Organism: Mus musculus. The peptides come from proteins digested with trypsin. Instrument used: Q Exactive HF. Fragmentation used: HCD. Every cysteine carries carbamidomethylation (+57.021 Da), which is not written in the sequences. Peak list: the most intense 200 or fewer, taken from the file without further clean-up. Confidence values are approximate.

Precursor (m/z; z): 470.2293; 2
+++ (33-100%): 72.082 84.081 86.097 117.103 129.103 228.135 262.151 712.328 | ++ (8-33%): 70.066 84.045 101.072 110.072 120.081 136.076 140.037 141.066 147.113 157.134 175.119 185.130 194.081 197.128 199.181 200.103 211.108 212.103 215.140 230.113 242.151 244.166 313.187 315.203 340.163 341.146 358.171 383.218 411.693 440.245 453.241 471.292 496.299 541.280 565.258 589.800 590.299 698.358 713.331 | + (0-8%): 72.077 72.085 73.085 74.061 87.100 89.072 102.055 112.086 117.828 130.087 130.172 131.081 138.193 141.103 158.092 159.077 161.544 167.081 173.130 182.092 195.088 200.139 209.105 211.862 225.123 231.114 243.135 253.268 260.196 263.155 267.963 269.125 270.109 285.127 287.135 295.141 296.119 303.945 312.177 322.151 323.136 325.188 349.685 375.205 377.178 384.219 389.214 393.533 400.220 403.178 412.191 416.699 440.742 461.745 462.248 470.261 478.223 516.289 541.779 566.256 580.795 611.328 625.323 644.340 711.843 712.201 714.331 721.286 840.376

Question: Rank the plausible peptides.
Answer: VQFSTDSR 99%

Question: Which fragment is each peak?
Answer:
- 72.082: V immonium
- 712.328: y6
- 262.151: y2
- 228.135: b2
- 211.108: b2-NH3
- 565.258: y5
- 175.119: y1
- 411.693: y7-H2O^2
- 713.331: y6 13C
- 120.081: F immonium
- 101.072: Q immonium
- 84.045: Q-NH3 immonium
- 478.223: y4
- 73.085: V immonium 13C
- 412.191: y7-H2O^2 13C
- 74.061: T immonium
- 377.178: y3
- 200.139: a2
- 714.331: y6 13C2
- 375.205: b3
- 263.155: y2 13C
- 158.092: y1-NH3
- 112.086: R-NH3 immonium
Probable second peptide in the scan: ELSDIAHR, 2+, precursor 470.75. Ions: b2 243.135, y2 312.177, y3 383.218, y4 496.299, y5 611.328, y6 698.358